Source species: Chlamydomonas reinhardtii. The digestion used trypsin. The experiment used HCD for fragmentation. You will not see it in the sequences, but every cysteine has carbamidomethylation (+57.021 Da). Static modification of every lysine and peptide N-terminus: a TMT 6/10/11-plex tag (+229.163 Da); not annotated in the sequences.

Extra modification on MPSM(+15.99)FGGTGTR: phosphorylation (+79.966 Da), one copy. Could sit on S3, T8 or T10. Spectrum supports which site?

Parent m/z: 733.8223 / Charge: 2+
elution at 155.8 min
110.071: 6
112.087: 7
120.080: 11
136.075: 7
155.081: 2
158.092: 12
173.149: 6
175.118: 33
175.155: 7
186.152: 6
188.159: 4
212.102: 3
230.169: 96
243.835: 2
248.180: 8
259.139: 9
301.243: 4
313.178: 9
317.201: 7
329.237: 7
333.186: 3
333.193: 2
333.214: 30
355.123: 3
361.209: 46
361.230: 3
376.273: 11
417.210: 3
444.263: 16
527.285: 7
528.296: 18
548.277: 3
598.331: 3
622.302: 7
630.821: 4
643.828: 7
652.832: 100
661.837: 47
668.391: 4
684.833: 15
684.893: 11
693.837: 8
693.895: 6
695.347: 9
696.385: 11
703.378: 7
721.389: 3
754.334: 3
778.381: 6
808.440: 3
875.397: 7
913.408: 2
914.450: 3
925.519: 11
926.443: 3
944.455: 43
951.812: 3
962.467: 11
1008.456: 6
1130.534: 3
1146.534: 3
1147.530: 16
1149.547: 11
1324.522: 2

Putting the modification on S3 matches y6 at 548.277 and y7 at 695.347; putting it on T8 does not. Agreement with y3 at 333.186, y6 at 548.277 and y7 at 695.347 is found for S3 but not for T10. Localized to S3: MPS(+79.97)M(+15.99)FGGTGTR.

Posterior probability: 99%
Matched peaks:
175.118 → y1
333.186 → y3
548.277 → y6
695.347 → y7
361.209 → b1
158.092 → y1-NH3
259.139 → y2-NH3
417.210 → y4-NH3
778.381 → y8-CH4SO
1008.456 → y10-H3PO4
527.285 → b3-H3PO4
333.214 → a1
684.833 → prec-H3PO4++
112.087 → immonium R-NH3
120.080 → immonium F
230.169 → cleaved tag